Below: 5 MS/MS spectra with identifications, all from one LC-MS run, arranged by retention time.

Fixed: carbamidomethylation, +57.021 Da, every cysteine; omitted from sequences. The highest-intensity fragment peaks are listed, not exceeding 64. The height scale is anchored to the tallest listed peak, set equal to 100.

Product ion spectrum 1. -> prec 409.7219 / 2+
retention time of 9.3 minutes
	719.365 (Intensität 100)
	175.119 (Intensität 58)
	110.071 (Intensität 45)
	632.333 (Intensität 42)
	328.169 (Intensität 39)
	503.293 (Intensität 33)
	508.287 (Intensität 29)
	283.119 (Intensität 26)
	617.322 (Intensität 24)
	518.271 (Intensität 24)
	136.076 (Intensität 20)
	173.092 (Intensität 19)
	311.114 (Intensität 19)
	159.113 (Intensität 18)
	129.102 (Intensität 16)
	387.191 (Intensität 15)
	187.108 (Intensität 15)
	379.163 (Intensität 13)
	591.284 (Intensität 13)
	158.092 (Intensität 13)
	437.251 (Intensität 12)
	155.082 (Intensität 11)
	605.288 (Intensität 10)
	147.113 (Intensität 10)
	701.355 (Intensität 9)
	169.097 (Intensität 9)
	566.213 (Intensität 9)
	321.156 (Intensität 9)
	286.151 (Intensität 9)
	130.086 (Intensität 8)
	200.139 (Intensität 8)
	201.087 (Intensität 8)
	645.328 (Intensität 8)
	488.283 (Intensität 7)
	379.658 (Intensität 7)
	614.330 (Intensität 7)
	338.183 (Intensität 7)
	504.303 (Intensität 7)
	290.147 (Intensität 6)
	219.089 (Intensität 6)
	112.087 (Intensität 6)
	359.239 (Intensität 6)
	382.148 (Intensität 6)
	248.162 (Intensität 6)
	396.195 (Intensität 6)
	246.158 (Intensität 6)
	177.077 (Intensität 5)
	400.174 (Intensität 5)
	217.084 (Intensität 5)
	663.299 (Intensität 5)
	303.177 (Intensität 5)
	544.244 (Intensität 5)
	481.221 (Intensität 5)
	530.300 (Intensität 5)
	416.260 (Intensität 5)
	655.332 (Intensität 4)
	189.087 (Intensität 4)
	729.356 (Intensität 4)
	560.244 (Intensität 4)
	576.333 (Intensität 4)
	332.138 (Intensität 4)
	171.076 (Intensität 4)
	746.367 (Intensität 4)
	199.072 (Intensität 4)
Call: VSESLQR
Certainty: 99%
Mass error: -0.2 ppm | Precursor neutral mass: 817.429 Da | Residues whose order the peaks leave open: none
Assigned peaks:
	719.365 (Intensität 100) <y6>
	175.119 (Intensität 58) <y1>
	110.071 (Intensität 45) <?>
	632.333 (Intensität 42) <y5>
	328.169 (Intensität 39) <?>
	503.293 (Intensität 33) <y4>
	508.287 (Intensität 29) <?>
	283.119 (Intensität 26) <?>
	617.322 (Intensität 24) <?>
	518.271 (Intensität 24) <?>
	136.076 (Intensität 20) <?>
	173.092 (Intensität 19) <?>
	311.114 (Intensität 19) <?>
	159.113 (Intensität 18) <a2>
	129.102 (Intensität 16) <?>
	387.191 (Intensität 15) <?>
	187.108 (Intensität 15) <b2>
	379.163 (Intensität 13) <?>
	591.284 (Intensität 13) <?>
	158.092 (Intensität 13) <y1-NH3>
	437.251 (Intensität 12) <?>
	155.082 (Intensität 11) <?>
	605.288 (Intensität 10) <?>
	147.113 (Intensität 10) <?>
	701.355 (Intensität 9) <y6-H2O>
	169.097 (Intensität 9) <b2-H2O>
	566.213 (Intensität 9) <?>
	321.156 (Intensität 9) <?>
	286.151 (Intensität 9) <y2-NH3>
	130.086 (Intensität 8) <?>
	200.139 (Intensität 8) <?>
	201.087 (Intensität 8) <?>
	645.328 (Intensität 8) <?>
	488.283 (Intensität 7) <?>
	379.658 (Intensität 7) <?>
	614.330 (Intensität 7) <y5-H2O>
	338.183 (Intensität 7) <?>
	504.303 (Intensität 7) <?>
	290.147 (Intensität 6) <?>
	219.089 (Intensität 6) <?>
	112.087 (Intensität 6) <R-NH3 immonium>
	359.239 (Intensität 6) <?>
	382.148 (Intensität 6) <?>
	248.162 (Intensität 6) <?>
	396.195 (Intensität 6) <?>
	246.158 (Intensität 6) <?>
	177.077 (Intensität 5) <?>
	400.174 (Intensität 5) <?>
	217.084 (Intensität 5) <?>
	663.299 (Intensität 5) <?>
	303.177 (Intensität 5) <y2>
	544.244 (Intensität 5) <?>
	481.221 (Intensität 5) <?>
	530.300 (Intensität 5) <?>
	416.260 (Intensität 5) <y3>
	655.332 (Intensität 4) <?>
	189.087 (Intensität 4) <?>
	729.356 (Intensität 4) <?>
	560.244 (Intensität 4) <?>
	576.333 (Intensität 4) <?>
	332.138 (Intensität 4) <?>
	171.076 (Intensität 4) <?>
	746.367 (Intensität 4) <?>
	199.072 (Intensität 4) <?>

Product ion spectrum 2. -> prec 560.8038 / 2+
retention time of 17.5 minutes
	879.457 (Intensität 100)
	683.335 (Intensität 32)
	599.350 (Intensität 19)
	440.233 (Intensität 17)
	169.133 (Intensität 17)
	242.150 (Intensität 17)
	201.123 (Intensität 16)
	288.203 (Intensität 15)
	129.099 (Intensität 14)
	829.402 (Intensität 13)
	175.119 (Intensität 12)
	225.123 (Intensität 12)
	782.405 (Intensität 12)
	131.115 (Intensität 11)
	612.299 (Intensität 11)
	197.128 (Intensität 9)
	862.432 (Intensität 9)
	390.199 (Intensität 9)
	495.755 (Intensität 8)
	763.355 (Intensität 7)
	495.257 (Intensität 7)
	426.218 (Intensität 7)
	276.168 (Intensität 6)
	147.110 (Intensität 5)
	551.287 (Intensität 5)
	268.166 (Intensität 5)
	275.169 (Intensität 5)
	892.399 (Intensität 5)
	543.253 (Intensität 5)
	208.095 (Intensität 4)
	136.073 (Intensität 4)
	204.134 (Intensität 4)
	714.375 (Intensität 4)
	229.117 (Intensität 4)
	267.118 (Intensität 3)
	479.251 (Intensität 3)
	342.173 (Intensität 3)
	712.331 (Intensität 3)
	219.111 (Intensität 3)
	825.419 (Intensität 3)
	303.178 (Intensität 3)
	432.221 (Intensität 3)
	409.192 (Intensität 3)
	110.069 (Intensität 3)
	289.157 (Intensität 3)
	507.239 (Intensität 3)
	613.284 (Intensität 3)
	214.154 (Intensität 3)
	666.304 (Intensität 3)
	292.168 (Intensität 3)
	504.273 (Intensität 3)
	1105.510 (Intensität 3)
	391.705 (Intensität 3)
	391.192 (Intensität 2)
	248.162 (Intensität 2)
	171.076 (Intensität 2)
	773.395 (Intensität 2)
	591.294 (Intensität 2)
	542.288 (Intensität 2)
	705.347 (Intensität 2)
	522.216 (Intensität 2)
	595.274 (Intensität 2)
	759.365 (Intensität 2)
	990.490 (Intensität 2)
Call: IQPVAWHNR
Certainty: 99%
Mass error: -0.6 ppm | Precursor neutral mass: 1119.593 Da | Residues whose order the peaks leave open: I1-Q2
Assigned peaks:
	879.457 (Intensität 100) <y7>
	683.335 (Intensität 32) <y5>
	599.350 (Intensität 19) <?>
	440.233 (Intensität 17) <y7^2>
	169.133 (Intensität 17) <int PV-CO>
	242.150 (Intensität 17) <b2>
	201.123 (Intensität 16) <?>
	288.203 (Intensität 15) <?>
	129.099 (Intensität 14) <?>
	829.402 (Intensität 13) <?>
	175.119 (Intensität 12) <y1>
	225.123 (Intensität 12) <b2-NH3>
	782.405 (Intensität 12) <y6>
	131.115 (Intensität 11) <?>
	612.299 (Intensität 11) <y4>
	197.128 (Intensität 9) <int PV>
	862.432 (Intensität 9) <y7-NH3>
	390.199 (Intensität 9) <?>
	495.755 (Intensität 8) <?>
	763.355 (Intensität 7) <?>
	495.257 (Intensität 7) <?>
	426.218 (Intensität 7) <y3>
	276.168 (Intensität 6) <?>
	147.110 (Intensität 5) <?>
	551.287 (Intensität 5) <?>
	268.166 (Intensität 5) <int PVA>
	275.169 (Intensität 5) <?>
	892.399 (Intensität 5) <?>
	543.253 (Intensität 5) <?>
	208.095 (Intensität 4) <?>
	136.073 (Intensität 4) <?>
	204.134 (Intensität 4) <?>
	714.375 (Intensität 4) <?>
	229.117 (Intensität 4) <?>
	267.118 (Intensität 3) <?>
	479.251 (Intensität 3) <?>
	342.173 (Intensität 3) <y5^2>
	712.331 (Intensität 3) <?>
	219.111 (Intensität 3) <?>
	825.419 (Intensität 3) <?>
	303.178 (Intensität 3) <?>
	432.221 (Intensität 3) <?>
	409.192 (Intensität 3) <y3-NH3>
	110.069 (Intensität 3) <H immonium>
	289.157 (Intensität 3) <y2>
	507.239 (Intensität 3) <?>
	613.284 (Intensität 3) <?>
	214.154 (Intensität 3) <a2>
	666.304 (Intensität 3) <y5-NH3>
	292.168 (Intensität 3) <?>
	504.273 (Intensität 3) <?>
	1105.510 (Intensität 3) <?>
	391.705 (Intensität 3) <y6^2>
	391.192 (Intensität 2) <?>
	248.162 (Intensität 2) <?>
	171.076 (Intensität 2) <?>
	773.395 (Intensität 2) <?>
	591.294 (Intensität 2) <?>
	542.288 (Intensität 2) <?>
	705.347 (Intensität 2) <int PVAWHN>
	522.216 (Intensität 2) <?>
	595.274 (Intensität 2) <y4-NH3>
	759.365 (Intensität 2) <?>
	990.490 (Intensität 2) <y8-NH3>

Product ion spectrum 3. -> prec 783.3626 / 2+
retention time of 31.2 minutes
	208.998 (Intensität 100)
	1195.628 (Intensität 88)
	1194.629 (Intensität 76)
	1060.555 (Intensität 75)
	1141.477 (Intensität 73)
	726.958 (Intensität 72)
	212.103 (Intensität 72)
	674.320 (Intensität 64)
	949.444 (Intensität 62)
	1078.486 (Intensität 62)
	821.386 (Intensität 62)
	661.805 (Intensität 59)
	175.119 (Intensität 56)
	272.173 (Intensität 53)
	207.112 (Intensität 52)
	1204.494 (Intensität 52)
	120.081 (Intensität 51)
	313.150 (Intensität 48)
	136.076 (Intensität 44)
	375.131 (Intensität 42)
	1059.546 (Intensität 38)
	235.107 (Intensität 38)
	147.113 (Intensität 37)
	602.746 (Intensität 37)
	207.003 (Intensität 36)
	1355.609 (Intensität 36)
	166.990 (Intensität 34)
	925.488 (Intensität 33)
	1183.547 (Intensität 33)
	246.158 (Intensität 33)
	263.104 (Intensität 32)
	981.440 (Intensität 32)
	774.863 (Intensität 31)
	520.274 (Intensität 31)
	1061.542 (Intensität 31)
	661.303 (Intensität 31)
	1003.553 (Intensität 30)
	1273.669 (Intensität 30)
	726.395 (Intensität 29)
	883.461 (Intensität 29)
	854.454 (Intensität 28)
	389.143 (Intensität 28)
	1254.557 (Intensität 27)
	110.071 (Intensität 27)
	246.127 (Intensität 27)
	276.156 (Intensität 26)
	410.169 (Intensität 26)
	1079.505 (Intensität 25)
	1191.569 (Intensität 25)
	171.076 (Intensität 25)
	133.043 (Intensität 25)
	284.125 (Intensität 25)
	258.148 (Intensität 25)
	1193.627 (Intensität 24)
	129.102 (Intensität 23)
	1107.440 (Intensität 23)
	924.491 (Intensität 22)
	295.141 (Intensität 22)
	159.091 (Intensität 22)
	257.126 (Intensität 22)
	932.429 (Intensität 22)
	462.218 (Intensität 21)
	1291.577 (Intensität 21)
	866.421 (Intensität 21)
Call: VDCLEQFGQEANR
Certainty: 90%
Mass error: +10.6 ppm | Precursor neutral mass: 1564.711 Da | Residues whose order the peaks leave open: V1-C3, G8-N12
Assigned peaks:
	208.998 (Intensität 100) <?>
	1195.628 (Intensität 88) <?>
	1194.629 (Intensität 76) <?>
	1060.555 (Intensität 75) <?>
	1141.477 (Intensität 73) <?>
	726.958 (Intensität 72) <?>
	212.103 (Intensität 72) <?>
	674.320 (Intensität 64) <y6>
	949.444 (Intensität 62) <y8>
	1078.486 (Intensität 62) <y9>
	821.386 (Intensität 62) <y7>
	661.805 (Intensität 59) <?>
	175.119 (Intensität 56) <y1>
	272.173 (Intensität 53) <?>
	207.112 (Intensität 52) <?>
	1204.494 (Intensität 52) <?>
	120.081 (Intensität 51) <F immonium>
	313.150 (Intensität 48) <?>
	136.076 (Intensität 44) <?>
	375.131 (Intensität 42) <b3>
	1059.546 (Intensität 38) <?>
	235.107 (Intensität 38) <?>
	147.113 (Intensität 37) <?>
	602.746 (Intensität 37) <?>
	207.003 (Intensität 36) <?>
	1355.609 (Intensität 36) <?>
	166.990 (Intensität 34) <?>
	925.488 (Intensität 33) <?>
	1183.547 (Intensität 33) <?>
	246.158 (Intensität 33) <?>
	263.104 (Intensität 32) <?>
	981.440 (Intensität 32) <?>
	774.863 (Intensität 31) <?>
	520.274 (Intensität 31) <?>
	1061.542 (Intensität 31) <?>
	661.303 (Intensität 31) <?>
	1003.553 (Intensität 30) <?>
	1273.669 (Intensität 30) <?>
	726.395 (Intensität 29) <?>
	883.461 (Intensität 29) <?>
	854.454 (Intensität 28) <?>
	389.143 (Intensität 28) <?>
	1254.557 (Intensität 27) <?>
	110.071 (Intensität 27) <?>
	246.127 (Intensität 27) <?>
	276.156 (Intensität 26) <?>
	410.169 (Intensität 26) <?>
	1079.505 (Intensität 25) <?>
	1191.569 (Intensität 25) <y10>
	171.076 (Intensität 25) <?>
	133.043 (Intensität 25) <C(cam) immonium>
	284.125 (Intensität 25) <?>
	258.148 (Intensität 25) <?>
	1193.627 (Intensität 24) <?>
	129.102 (Intensität 23) <?>
	1107.440 (Intensität 23) <?>
	924.491 (Intensität 22) <?>
	295.141 (Intensität 22) <?>
	159.091 (Intensität 22) <?>
	257.126 (Intensität 22) <?>
	932.429 (Intensität 22) <?>
	462.218 (Intensität 21) <?>
	1291.577 (Intensität 21) <?>
	866.421 (Intensität 21) <?>

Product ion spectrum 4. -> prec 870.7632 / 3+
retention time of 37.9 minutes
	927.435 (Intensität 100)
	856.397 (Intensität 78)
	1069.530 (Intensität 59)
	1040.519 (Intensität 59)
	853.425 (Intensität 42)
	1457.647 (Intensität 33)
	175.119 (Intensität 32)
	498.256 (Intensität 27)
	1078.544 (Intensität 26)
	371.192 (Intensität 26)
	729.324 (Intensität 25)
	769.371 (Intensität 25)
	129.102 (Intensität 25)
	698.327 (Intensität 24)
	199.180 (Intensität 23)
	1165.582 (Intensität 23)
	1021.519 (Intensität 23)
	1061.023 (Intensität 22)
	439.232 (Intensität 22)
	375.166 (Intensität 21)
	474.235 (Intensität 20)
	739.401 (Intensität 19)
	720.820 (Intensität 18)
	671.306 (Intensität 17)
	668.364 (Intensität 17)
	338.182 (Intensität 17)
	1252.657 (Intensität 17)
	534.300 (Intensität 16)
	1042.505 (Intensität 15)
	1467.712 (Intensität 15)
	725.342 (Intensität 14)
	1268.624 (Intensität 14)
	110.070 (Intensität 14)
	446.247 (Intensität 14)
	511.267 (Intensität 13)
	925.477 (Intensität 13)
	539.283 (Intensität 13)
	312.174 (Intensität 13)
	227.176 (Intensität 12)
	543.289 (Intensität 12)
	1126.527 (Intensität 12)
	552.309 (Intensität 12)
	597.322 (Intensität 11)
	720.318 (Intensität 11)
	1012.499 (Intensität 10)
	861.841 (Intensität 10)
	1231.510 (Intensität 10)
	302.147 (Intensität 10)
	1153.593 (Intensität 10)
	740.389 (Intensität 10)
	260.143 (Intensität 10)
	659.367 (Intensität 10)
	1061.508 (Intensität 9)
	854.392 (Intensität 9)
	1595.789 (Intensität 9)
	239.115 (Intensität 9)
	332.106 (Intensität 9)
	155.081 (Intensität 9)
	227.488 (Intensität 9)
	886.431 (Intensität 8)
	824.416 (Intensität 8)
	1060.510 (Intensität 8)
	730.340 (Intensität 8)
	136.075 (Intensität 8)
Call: LLTSHTGNTSNSEDILASACYTVR
Certainty: 90%
Mass error: +11.0 ppm | Precursor neutral mass: 2609.268 Da | Residues whose order the peaks leave open: T3-H5, T6-N8, S12-E13, C20-V23
Assigned peaks:
	927.435 (Intensität 100) <y8>
	856.397 (Intensität 78) <y7>
	1069.530 (Intensität 59) <?>
	1040.519 (Intensität 59) <y9>
	853.425 (Intensität 42) <?>
	1457.647 (Intensität 33) <b14>
	175.119 (Intensität 32) <y1>
	498.256 (Intensität 27) <?>
	1078.544 (Intensität 26) <?>
	371.192 (Intensität 26) <?>
	729.324 (Intensität 25) <b14^2>
	769.371 (Intensität 25) <y6>
	129.102 (Intensität 25) <?>
	698.327 (Intensität 24) <y5>
	199.180 (Intensität 23) <a2>
	1165.582 (Intensität 23) <?>
	1021.519 (Intensität 23) <?>
	1061.023 (Intensität 22) <?>
	439.232 (Intensität 22) <int LTSH>
	375.166 (Intensität 21) <?>
	474.235 (Intensität 20) <?>
	739.401 (Intensität 19) <?>
	720.820 (Intensität 18) <b14-NH3^2>
	671.306 (Intensität 17) <?>
	668.364 (Intensität 17) <?>
	338.182 (Intensität 17) <?>
	1252.657 (Intensität 17) <?>
	534.300 (Intensität 16) <b5-H2O>
	1042.505 (Intensität 15) <?>
	1467.712 (Intensität 15) <?>
	725.342 (Intensität 14) <?>
	1268.624 (Intensität 14) <y11>
	110.070 (Intensität 14) <H immonium>
	446.247 (Intensität 14) <?>
	511.267 (Intensität 13) <?>
	925.477 (Intensität 13) <b9>
	539.283 (Intensität 13) <?>
	312.174 (Intensität 13) <?>
	227.176 (Intensität 12) <b2>
	543.289 (Intensität 12) <?>
	1126.527 (Intensität 12) <b11>
	552.309 (Intensität 12) <b5>
	597.322 (Intensität 11) <?>
	720.318 (Intensität 11) <b14-H2O^2>
	1012.499 (Intensität 10) <b10>
	861.841 (Intensität 10) <?>
	1231.510 (Intensität 10) <?>
	302.147 (Intensität 10) <?>
	1153.593 (Intensität 10) <y10>
	740.389 (Intensität 10) <?>
	260.143 (Intensität 10) <?>
	659.367 (Intensität 10) <?>
	1061.508 (Intensität 9) <?>
	854.392 (Intensität 9) <?>
	1595.789 (Intensität 9) <?>
	239.115 (Intensität 9) <int HT>
	332.106 (Intensität 9) <int SED>
	155.081 (Intensität 9) <?>
	227.488 (Intensität 9) <?>
	886.431 (Intensität 8) <?>
	824.416 (Intensität 8) <b8>
	1060.510 (Intensität 8) <?>
	730.340 (Intensität 8) <?>
	136.075 (Intensität 8) <Y immonium>

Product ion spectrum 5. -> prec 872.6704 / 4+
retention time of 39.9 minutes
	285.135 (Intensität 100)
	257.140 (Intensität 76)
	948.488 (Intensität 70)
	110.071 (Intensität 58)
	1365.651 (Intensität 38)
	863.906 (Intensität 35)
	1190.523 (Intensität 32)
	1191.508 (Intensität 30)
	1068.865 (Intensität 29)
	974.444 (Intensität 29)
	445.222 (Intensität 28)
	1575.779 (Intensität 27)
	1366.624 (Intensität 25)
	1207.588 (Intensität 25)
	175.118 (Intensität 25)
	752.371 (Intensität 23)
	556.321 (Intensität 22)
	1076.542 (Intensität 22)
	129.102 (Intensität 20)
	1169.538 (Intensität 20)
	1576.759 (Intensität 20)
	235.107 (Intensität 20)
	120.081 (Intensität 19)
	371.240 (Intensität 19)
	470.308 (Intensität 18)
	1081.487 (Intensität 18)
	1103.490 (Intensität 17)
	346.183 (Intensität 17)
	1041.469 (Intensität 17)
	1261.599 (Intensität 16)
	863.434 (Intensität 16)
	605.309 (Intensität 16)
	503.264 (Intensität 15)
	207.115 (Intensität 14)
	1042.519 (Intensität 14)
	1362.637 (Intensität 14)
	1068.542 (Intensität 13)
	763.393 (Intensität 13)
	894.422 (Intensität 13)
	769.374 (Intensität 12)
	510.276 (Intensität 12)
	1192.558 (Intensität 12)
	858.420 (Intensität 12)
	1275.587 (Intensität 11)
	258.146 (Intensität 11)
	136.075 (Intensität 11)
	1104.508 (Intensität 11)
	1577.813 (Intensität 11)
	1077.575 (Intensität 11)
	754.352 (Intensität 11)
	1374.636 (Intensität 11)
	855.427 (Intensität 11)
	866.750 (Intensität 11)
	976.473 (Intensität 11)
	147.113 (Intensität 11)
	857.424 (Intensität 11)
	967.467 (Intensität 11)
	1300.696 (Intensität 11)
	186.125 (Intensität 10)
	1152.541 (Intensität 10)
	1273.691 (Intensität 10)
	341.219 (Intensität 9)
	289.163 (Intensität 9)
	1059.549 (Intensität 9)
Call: HFPEAGIHYVDSTTGDGKPLPVQFSGNCSLEK
Certainty: 90%
Mass error: +0.3 ppm | Precursor neutral mass: 3486.652 Da | Residues whose order the peaks leave open: H1-F2, P3-I7, Y9-K18, P19-L20, P21-V22, F24-E31
Assigned peaks:
	285.135 (Intensität 100) <b2>
	257.140 (Intensität 76) <a2>
	948.488 (Intensität 70) <?>
	110.071 (Intensität 58) <H immonium>
	1365.651 (Intensität 38) <y12>
	863.906 (Intensität 35) <?>
	1190.523 (Intensität 32) <?>
	1191.508 (Intensität 30) <?>
	1068.865 (Intensität 29) <?>
	974.444 (Intensität 29) <?>
	445.222 (Intensität 28) <b8^2>
	1575.779 (Intensität 27) <y14>
	1366.624 (Intensität 25) <?>
	1207.588 (Intensität 25) <?>
	175.118 (Intensität 25) <?>
	752.371 (Intensität 23) <b7>
	556.321 (Intensität 22) <?>
	1076.542 (Intensität 22) <?>
	129.102 (Intensität 20) <y1-H2O>
	1169.538 (Intensität 20) <y10>
	1576.759 (Intensität 20) <?>
	235.107 (Intensität 20) <?>
	120.081 (Intensität 19) <F immonium>
	371.240 (Intensität 19) <?>
	470.308 (Intensität 18) <?>
	1081.487 (Intensität 18) <?>
	1103.490 (Intensität 17) <?>
	346.183 (Intensität 17) <?>
	1041.469 (Intensität 17) <y9>
	1261.599 (Intensität 16) <?>
	863.434 (Intensität 16) <?>
	605.309 (Intensität 16) <int PEAGIH>
	503.264 (Intensität 15) <?>
	207.115 (Intensität 14) <?>
	1042.519 (Intensität 14) <?>
	1362.637 (Intensität 14) <?>
	1068.542 (Intensität 13) <?>
	763.393 (Intensität 13) <?>
	894.422 (Intensität 13) <?>
	769.374 (Intensität 12) <?>
	510.276 (Intensität 12) <?>
	1192.558 (Intensität 12) <?>
	858.420 (Intensität 12) <?>
	1275.587 (Intensität 11) <?>
	258.146 (Intensität 11) <y2-H2O>
	136.075 (Intensität 11) <Y immonium>
	1104.508 (Intensität 11) <?>
	1577.813 (Intensität 11) <?>
	1077.575 (Intensität 11) <?>
	754.352 (Intensität 11) <?>
	1374.636 (Intensität 11) <?>
	855.427 (Intensität 11) <?>
	866.750 (Intensität 11) <?>
	976.473 (Intensität 11) <?>
	147.113 (Intensität 11) <y1>
	857.424 (Intensität 11) <?>
	967.467 (Intensität 11) <?>
	1300.696 (Intensität 11) <?>
	186.125 (Intensität 10) <?>
	1152.541 (Intensität 10) <?>
	1273.691 (Intensität 10) <?>
	341.219 (Intensität 9) <?>
	289.163 (Intensität 9) <?>
	1059.549 (Intensität 9) <?>

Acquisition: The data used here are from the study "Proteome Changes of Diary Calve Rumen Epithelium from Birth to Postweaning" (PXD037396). The sample was taken from Bos taurus. Conditions of this sample: strain: Holstein; material: rumen epithelium. The digesting enzyme was trypsin. Run on Q Exactive HF, fragmented with HCD.